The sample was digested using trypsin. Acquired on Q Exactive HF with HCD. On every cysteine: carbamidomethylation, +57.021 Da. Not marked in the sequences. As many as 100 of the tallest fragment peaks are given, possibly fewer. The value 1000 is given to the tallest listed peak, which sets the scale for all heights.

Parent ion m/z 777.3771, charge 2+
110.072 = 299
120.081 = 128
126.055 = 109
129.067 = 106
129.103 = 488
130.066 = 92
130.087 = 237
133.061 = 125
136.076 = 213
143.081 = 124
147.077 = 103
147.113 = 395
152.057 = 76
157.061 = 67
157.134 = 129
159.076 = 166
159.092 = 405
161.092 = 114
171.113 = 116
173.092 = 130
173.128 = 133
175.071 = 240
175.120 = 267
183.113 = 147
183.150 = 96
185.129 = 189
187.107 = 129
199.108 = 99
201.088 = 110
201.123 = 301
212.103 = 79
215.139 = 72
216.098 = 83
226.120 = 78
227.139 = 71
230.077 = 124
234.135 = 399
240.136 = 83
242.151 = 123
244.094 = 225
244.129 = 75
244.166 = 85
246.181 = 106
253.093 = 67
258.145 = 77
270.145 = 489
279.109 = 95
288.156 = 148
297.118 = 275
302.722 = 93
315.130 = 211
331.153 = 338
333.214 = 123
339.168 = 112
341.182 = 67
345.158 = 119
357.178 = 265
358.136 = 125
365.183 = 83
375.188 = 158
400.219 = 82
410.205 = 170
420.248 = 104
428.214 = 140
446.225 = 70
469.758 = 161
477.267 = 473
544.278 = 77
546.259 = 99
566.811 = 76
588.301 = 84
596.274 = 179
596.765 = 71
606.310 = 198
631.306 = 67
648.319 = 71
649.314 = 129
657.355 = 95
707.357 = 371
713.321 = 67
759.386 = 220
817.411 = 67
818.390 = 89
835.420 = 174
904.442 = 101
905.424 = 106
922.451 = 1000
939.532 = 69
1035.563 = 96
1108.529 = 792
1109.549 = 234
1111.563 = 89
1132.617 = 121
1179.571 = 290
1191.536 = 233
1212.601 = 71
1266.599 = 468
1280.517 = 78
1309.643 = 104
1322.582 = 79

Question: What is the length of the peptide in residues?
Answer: Residues: 15.

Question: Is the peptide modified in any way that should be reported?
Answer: No.

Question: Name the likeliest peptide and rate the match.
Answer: {"SSISAWSQTEGSSVK": "99%"}

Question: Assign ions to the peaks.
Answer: y1-H2O = 129.103 | y1-NH3 = 130.087 | a2 = 147.077 | y1 = 147.113 | b2-H2O = 157.061 | int(SA) = 159.076 | imm W = 159.092 | int(SI-CO) = 173.128 | b2 = 175.071 | int(SI-H2O) = 183.113 | int(SV) = 187.107 | int(SI) = 201.123 | int(SQ) = 216.098 | y2 = 246.181 | b3-H2O = 270.145 | b3 = 288.156 | y3 = 333.214 | int(SAW) = 345.158 | b4-H2O = 357.178 | b4 = 375.188 | y4 = 420.248 | b5-H2O = 428.214 | b5 = 446.225 | y5 = 477.267 | y10-NH3 2+ = 546.259 | y6-H2O = 588.301 | y6 = 606.310 | y7 = 707.357 | y8-H2O = 817.411 | y8-NH3 = 818.390 | y8 = 835.420 | y9-H2O = 904.442 | y9-NH3 = 905.424 | y9 = 922.451 | y10 = 1108.529 | y11 = 1179.571 | y12 = 1266.599